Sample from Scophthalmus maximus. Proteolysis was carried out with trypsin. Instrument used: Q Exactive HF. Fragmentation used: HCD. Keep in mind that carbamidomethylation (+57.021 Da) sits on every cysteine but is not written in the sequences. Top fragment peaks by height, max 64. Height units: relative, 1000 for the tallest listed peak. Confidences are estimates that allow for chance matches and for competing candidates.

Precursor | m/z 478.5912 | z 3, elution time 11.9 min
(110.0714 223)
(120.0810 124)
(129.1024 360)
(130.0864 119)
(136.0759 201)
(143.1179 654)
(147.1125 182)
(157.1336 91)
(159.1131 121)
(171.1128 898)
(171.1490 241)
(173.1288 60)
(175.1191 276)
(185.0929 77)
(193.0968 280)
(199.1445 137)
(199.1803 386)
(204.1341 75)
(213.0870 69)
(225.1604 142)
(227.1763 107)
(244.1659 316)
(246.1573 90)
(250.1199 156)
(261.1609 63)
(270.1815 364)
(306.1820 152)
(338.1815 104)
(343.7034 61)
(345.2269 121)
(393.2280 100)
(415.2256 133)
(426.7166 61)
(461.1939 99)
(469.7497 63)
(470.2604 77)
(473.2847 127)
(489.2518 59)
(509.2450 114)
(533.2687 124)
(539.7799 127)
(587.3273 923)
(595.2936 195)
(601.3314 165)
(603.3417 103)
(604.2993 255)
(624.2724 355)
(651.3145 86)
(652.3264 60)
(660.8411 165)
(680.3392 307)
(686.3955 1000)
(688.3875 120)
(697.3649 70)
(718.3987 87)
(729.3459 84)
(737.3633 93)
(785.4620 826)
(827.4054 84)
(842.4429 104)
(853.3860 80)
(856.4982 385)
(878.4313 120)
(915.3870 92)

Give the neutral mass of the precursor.
1432.752 Da, where the mass equals 3 times (m/z − 1.00728).

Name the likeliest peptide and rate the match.
LLETVCHTVHPK [99%]

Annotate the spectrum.
a2+ = 199.1803; y1-H2O+ = 129.1024; y2+ = 244.1659; y10++ = 604.2993; H immonium = 110.0714; y10-H2O++ = 595.2936; y1+ = 147.1125; y11++ = 660.8411; y9++ = 539.7799; y7+ = 878.4313; y1-NH3+ = 130.0864; b2+ = 227.1763; y6+ = 718.3987; y11-NH3++ = 652.3264; y8++ = 489.2518

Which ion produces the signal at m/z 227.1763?
The m/z 227.1763 peak is b2+, meaning the first 2 residues (LL), charge 1+.